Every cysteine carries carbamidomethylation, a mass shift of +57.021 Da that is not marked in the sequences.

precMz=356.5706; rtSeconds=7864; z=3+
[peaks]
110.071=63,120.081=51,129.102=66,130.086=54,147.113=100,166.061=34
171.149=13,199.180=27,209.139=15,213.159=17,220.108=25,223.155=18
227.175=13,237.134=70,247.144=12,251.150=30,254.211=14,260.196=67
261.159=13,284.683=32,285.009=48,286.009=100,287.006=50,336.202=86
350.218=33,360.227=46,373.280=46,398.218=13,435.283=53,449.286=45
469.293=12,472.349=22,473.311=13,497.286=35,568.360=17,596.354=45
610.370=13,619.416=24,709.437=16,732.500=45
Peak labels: 110.07 Imm-H; 120.08 Imm-F; 129.10 y1-H2O; 130.09 y1-NH3; 147.11 y1; 171.15 a2; 199.18 internal LL-CO; 209.14 internal VH-CO; 213.16 internal VL; 223.16 internal HL-CO; 227.18 internal LL; 237.13 internal VH; 247.14 internal FV; 251.15 internal HL; 260.20 y2; 261.16 internal LF; 336.20 b3; 350.22 internal VHL; 360.23 internal LFV; 373.28 y3; 398.22 internal HLF; 435.28 y7^2; 449.29 b4; 472.35 y4; 473.31 internal LFVL; 497.29 internal VHLF; 568.36 a5; 596.35 b5; 619.42 y5; 732.50 y6
Shortlist:
* VVHLFVLLK (confidence 0.99)
Mods: none; Theoretical neutral mass: 1066.6903 Da; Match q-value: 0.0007; Neutral mass: 1066.690 Da; Stretches of unproven order: none

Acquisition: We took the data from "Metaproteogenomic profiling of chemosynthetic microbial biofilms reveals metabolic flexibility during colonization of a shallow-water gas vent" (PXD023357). The sample: organism: microbial mat metagenome (Epsilon- and Gammaproteobacteria); material: filamentous microbial biofilm; setting: shallow-water marine gas vent, about 3 m depth; extract: total protein, Laemmli buffer and urea, in-gel trypsin digest; method: label-free nanoLC-MS/MS, C18, Q Exactive HF, data-dependent acquisition. Enzyme: trypsin.